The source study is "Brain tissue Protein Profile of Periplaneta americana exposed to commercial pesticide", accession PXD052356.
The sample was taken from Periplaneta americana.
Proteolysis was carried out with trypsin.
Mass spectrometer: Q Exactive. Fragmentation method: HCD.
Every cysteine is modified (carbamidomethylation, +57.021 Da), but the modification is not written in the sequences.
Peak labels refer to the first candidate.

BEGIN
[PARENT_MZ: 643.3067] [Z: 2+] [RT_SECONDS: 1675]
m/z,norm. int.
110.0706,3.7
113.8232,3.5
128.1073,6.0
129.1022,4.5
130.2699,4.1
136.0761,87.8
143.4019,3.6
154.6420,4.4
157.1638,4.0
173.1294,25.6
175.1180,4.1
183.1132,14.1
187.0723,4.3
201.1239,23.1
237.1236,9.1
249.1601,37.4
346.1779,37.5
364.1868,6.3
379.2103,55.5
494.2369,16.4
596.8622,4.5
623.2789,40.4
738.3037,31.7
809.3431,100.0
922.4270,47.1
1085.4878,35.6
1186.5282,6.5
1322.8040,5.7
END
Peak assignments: Imm-Y (136.0761), a2+ (173.1294), y1+ (175.1180), b2-H2O+ (183.1132), int(AD) (187.0723), b2+ (201.1239), b3-H2O+ (346.1779), b3+ (364.1868), y3+ (379.2103), y4+ (494.2369), y5+ (623.2789), y6+ (738.3037), y7+ (809.3431), y8+ (922.4270), y9+ (1085.4878), y10+ (1186.5282)
Suggested sequence: VTYIADEN[Deamidated]GFR
How sure: very high
Lower-ranked matches: n/a
PTMs: deamidation on N8; Elemental formula: C57H84N14O20; Calculated mass: 1284.5986 Da; Precursor error: +0.2 ppm; Share of listed intensity explained: 86%; Bonds covered: 9 of 10; Residues the ladder does not order: G9-F10